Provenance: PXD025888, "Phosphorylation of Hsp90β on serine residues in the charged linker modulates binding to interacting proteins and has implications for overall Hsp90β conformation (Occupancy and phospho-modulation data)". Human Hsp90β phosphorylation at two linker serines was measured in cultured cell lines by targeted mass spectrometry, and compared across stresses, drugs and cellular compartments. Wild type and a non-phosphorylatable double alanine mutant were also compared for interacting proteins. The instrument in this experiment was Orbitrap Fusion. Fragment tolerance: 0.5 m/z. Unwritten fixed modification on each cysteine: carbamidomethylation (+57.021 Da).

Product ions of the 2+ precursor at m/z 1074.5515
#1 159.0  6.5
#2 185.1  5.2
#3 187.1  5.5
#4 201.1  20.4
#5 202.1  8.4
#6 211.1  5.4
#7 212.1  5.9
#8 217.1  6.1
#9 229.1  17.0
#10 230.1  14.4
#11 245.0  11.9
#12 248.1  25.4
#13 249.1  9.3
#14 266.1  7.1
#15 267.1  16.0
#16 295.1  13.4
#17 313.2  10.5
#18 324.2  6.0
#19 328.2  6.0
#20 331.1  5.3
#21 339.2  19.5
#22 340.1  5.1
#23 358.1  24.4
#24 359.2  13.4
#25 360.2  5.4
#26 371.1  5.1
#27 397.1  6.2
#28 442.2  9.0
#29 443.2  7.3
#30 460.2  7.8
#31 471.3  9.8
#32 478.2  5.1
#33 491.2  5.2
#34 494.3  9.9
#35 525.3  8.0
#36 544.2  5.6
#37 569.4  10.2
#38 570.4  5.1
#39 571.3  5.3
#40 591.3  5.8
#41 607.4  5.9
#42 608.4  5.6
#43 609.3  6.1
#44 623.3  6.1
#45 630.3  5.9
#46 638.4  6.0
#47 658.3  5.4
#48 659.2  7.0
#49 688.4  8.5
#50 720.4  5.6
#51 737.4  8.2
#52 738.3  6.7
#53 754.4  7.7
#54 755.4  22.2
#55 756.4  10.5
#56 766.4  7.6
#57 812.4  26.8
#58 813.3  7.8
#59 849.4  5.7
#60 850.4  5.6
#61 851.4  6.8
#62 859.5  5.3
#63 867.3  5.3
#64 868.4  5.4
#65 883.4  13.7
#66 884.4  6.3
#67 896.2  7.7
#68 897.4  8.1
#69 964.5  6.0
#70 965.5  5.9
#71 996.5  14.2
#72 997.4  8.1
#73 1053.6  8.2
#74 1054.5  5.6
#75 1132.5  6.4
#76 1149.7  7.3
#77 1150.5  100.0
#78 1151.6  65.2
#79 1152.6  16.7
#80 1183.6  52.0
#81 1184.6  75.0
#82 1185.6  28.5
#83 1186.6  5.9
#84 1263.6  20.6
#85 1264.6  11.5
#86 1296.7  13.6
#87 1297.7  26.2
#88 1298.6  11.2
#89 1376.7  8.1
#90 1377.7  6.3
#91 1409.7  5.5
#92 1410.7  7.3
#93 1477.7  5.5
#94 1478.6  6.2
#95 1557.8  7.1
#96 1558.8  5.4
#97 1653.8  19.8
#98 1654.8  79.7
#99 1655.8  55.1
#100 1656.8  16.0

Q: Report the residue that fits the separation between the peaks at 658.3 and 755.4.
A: Here the gap is 97.1, a match for proline (P) with its residue mass of 97.1.

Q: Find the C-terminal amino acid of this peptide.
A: That is lysine (K).

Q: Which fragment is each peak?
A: y5 at 571.3 | y6 +S at 658.3 | y7 +P at 755.4 | y8 +G at 812.4 | y9 +A at 883.4 | y10 +L at 996.5 | y11 +G at 1053.6 | y12 +P at 1150.5 | y13 +L at 1263.6 | y14 +L at 1376.7 | y15 +T at 1477.7 | b2 +MY at 295.1 | b3 +F at 442.2 | b10 at 1152.6 | y7-H2O at 737.4 | y12-H2O at 1132.5 | b4-H2O at 525.3 | b6-H2O at 754.4 | b7-H2O at 867.3 | b7-NH3 at 868.4 | a2 at 267.1 | y7 13C at 756.4 | y8 13C at 813.3 | y9 13C at 884.4 | y10 13C at 997.4 | y11 13C at 1054.5 | y12 13C at 1151.6 | y13 13C at 1264.6 | y14 13C at 1377.7 | y15 13C at 1478.6

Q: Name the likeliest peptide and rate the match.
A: MYFTQTLLPGLAGPSGEMVK[Label:13C(6)15N(2)]
Probability correct: 99%

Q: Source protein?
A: DNA mismatch repair protein Mlh1 (MLH1, P40692), residues 342 to 361.